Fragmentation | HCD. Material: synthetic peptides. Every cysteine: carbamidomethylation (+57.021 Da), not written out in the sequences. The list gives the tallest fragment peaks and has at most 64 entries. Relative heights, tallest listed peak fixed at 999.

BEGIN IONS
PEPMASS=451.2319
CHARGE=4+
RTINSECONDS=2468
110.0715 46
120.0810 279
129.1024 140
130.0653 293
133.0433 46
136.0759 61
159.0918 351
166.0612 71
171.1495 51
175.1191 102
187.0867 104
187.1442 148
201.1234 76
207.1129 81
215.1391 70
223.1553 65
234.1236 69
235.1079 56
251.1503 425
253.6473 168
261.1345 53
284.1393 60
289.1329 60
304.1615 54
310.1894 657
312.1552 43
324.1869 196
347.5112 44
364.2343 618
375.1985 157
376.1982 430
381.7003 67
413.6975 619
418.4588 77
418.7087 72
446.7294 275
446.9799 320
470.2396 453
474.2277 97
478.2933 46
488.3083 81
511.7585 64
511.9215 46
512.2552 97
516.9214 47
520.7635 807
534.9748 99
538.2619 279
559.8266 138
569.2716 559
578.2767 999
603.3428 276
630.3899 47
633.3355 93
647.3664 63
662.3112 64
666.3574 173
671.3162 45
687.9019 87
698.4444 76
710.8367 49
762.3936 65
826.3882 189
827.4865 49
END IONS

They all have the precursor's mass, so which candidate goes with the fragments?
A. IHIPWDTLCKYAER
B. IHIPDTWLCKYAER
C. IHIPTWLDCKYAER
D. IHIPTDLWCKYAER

Best fit: A

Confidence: 0.99
What each peak is: 110.0715 -> H immonium, 133.0433 -> C(cam) immonium, 136.0759 -> Y immonium, 159.0918 -> W immonium, 175.1191 -> y1+, 187.1442 -> int(TL-CO), 207.1129 -> int(YA-CO), 215.1391 -> int(TL), 223.1553 -> a2+, 235.1079 -> int(YA), 251.1503 -> b2+, 284.1393 -> int(PW), 289.1329 -> int(CK), 304.1615 -> y2+, 324.1869 -> b5++, 347.5112 -> y8+++, 364.2343 -> b3+, 375.1985 -> y3+, 381.7003 -> b6++, 413.6975 -> y6++, 446.7294 -> parent-H2O++++, 446.9799 -> parent-NH3++++, 470.2396 -> y7++, 511.7585 -> y8-H2O++, 512.2552 -> y8-NH3++, 520.7635 -> y8++, 538.2619 -> y4+, 569.2716 -> y9-H2O++, 578.2767 -> y9++, 647.3664 -> b5+, 662.3112 -> y10-H2O++, 666.3574 -> y5+, 671.3162 -> y10++, 710.8367 -> y11-H2O++, 762.3936 -> b6+, 826.3882 -> y6+